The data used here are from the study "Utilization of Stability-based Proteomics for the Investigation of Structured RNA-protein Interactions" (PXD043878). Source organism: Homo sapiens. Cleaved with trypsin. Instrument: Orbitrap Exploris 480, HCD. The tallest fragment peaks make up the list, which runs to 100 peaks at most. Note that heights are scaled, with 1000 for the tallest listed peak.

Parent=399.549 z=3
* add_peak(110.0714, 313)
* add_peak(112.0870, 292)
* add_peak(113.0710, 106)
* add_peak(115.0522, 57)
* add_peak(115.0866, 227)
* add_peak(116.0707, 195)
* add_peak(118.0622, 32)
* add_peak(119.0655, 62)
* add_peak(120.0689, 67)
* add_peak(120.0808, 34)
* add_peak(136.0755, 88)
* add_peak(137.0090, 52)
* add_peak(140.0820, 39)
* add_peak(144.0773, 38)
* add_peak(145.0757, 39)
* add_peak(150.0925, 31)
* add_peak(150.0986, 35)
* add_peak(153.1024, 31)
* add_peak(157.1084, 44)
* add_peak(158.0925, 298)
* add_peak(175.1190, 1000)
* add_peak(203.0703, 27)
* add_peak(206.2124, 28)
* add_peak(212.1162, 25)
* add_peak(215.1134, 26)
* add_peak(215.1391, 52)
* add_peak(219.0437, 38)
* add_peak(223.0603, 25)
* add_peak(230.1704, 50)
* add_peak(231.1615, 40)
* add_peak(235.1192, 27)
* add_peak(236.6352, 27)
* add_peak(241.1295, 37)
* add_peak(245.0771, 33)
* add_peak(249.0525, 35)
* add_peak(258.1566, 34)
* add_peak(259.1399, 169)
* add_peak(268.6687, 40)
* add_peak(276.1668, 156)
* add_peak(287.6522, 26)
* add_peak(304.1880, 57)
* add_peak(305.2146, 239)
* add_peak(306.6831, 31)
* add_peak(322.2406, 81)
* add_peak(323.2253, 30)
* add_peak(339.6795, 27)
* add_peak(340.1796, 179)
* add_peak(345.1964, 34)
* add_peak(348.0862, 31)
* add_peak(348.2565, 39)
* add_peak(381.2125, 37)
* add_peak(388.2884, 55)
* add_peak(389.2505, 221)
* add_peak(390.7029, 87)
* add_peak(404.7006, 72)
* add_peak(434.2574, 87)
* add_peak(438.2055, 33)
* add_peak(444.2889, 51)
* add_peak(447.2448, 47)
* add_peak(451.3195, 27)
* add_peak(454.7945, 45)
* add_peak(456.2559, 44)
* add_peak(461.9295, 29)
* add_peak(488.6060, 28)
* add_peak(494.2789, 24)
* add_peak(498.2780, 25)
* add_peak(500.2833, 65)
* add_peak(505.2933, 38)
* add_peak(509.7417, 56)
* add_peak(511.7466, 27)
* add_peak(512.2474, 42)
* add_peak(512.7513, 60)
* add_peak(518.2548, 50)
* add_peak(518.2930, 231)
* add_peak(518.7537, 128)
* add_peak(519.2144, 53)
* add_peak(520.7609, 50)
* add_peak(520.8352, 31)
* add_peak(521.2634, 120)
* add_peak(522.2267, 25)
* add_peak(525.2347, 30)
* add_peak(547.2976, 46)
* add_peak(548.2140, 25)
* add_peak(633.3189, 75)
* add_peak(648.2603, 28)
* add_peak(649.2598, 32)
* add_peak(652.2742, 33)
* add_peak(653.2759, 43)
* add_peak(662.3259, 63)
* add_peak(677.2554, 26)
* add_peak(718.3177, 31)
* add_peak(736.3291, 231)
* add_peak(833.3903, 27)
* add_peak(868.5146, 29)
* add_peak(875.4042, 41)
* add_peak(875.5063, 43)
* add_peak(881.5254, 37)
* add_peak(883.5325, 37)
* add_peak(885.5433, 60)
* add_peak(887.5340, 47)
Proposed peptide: [TMTpro]-RCDELTR
Estimated confidence: 0.99
Mods: a TMTpro tag on the N-terminus
Backbone bonds with an ion: 6 of 6
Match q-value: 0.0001
Observed mass: 1195.625 Da
Stretches of unproven order: none
Identified fragments: [(112.0870, "immonium R-NH3"), (157.1084, "y1-H2O"), (158.0925, "y1-NH3"), (175.1190, "y1"), (231.1615, "b1++"), (258.1566, "y2-H2O"), (259.1399, "y2-NH3"), (276.1668, "y2"), (305.2146, "tag ion"), (340.1796, "b3++"), (348.0862, "int CDE"), (389.2505, "y3"), (404.7006, "b4++"), (500.2833, "y4-H2O"), (518.2930, "y4"), (547.2976, "b2-NH3"), (633.3189, "y5"), (662.3259, "b3-NH3"), (718.3177, "y6-H2O"), (736.3291, "y6")]